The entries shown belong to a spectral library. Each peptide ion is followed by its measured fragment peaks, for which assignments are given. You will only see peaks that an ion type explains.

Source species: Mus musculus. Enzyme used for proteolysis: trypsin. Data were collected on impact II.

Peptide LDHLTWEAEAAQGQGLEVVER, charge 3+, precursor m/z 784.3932
1. picco 175.120 int. 13 (y1)
2. picco 201.088 int. 7 (int EA)
3. picco 251.150 int. 6 (int HL)
4. picco 304.165 int. 13 (y2)
5. picco 314.148 int. 6 (int QGQ)
6. picco 366.179 int. 33 (b3)
7. picco 403.230 int. 21 (y3)
8. picco 448.224 int. 6 (b7(2+))
9. picco 479.269 int. 24 (b4)
10. picco 483.744 int. 13 (b8(2+))
11. picco 502.302 int. 23 (y4)
12. picco 538.284 int. 6 (int HLTW)
13. picco 562.300 int. 10 (b5-H2O)
14. picco 580.312 int. 32 (b5)
15. picco 620.309 int. 9 (y12-NH3(2+))
16. picco 631.345 int. 23 (y5)
17. picco 720.359 int. 6 (y14-NH3(2+))
18. picco 744.426 int. 11 (y6)
19. picco 748.383 int. 9 (b6-H2O)
20. picco 766.391 int. 28 (b6)
21. picco 801.447 int. 82 (y7)
22. picco 877.416 int. 6 (b7-H2O)
23. picco 895.435 int. 34 (b7)
24. picco 912.497 int. 15 (y8-NH3)
25. picco 929.514 int. 20 (y8)
26. picco 938.479 int. 8 (a8)
27. picco 966.476 int. 28 (b8)
28. picco 969.519 int. 13 (y9-NH3)
29. picco 986.533 int. 100 (y9)
30. picco 1077.519 int. 7 (b9-H2O)
31. picco 1095.499 int. 7 (b9)
32. picco 1096.570 int. 13 (y10-H2O)
33. picco 1097.551 int. 12 (y10-NH3)
34. picco 1114.592 int. 34 (y10)
35. picco 1166.550 int. 29 (b10)
36. picco 1185.625 int. 9 (y11)
37. picco 1237.587 int. 12 (b11)
Assignment confidence: high, 99%